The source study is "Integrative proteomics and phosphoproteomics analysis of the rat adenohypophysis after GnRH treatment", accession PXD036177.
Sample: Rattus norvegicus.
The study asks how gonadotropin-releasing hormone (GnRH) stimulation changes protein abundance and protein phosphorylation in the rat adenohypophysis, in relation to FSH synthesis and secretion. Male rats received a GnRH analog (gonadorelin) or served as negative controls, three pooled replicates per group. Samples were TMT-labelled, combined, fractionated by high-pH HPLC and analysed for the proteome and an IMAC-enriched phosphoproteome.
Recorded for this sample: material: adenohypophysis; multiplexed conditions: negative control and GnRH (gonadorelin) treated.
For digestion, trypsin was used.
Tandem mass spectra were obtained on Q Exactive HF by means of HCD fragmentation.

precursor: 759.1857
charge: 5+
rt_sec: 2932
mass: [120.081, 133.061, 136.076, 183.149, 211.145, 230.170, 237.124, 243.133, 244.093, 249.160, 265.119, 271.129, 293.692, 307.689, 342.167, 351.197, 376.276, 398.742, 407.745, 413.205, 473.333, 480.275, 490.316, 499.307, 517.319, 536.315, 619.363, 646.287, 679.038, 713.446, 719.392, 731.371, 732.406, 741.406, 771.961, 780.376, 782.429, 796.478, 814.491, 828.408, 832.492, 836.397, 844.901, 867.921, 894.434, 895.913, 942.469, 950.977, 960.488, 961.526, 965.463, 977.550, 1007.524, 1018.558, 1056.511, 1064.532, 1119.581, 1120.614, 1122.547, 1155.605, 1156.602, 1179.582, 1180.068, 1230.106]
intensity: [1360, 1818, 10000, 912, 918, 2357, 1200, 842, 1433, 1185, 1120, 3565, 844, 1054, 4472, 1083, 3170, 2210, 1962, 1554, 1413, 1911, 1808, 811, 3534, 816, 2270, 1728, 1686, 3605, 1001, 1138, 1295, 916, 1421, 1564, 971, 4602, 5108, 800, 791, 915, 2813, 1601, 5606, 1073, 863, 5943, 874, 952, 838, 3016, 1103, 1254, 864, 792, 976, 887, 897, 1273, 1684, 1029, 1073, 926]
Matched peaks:
- 376.276: y1 +K[+229.1629]
- 536.315: y2 +C[+57.0215]
- 828.408: y4 +YE
- 965.463: y5 +H
- 780.376: y10^2+
- 844.901: y11^2+ +E
- 894.434: y12^2+ +V
- 950.977: y13^2+ +I
- 1007.524: y14^2+ +I
- 1064.532: y15^2+ +N
- 1179.582: y17^2+ +DD
- 1230.106: y18^2+ +T
- 517.319: b3 +[+229.1629]-LSS
- 713.446: b5 +PV
- 814.491: b6 +T
- 977.550: b7 +Y
- 836.397: y11-17^2+
- 942.469: y13-17^2+
- 499.307: b3-18
- 796.478: b6-18
- 237.124: int TY-28
- 244.093: int DQ
- 265.119: int TY
- 136.076: Imm-Y
- 230.170: intact tag
Match: [+229.1629]-LSSPVTYIDQTDDNIIVETLNHEHYEC[+57.0215]K[+229.1629]
Reliability: very strong, 99%
Alternative assignments: none in contention
PTMs: a TMT 6/10/11-plex tag on the N-terminus, carbamidomethylation on C27 and a TMT 6/10/11-plex tag on K28 | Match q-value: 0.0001 | Species: Rattus norvegicus | Order not shown by the fragments: L1-S3, P4-V5, I8-Q10, T19-E23, Y25-E26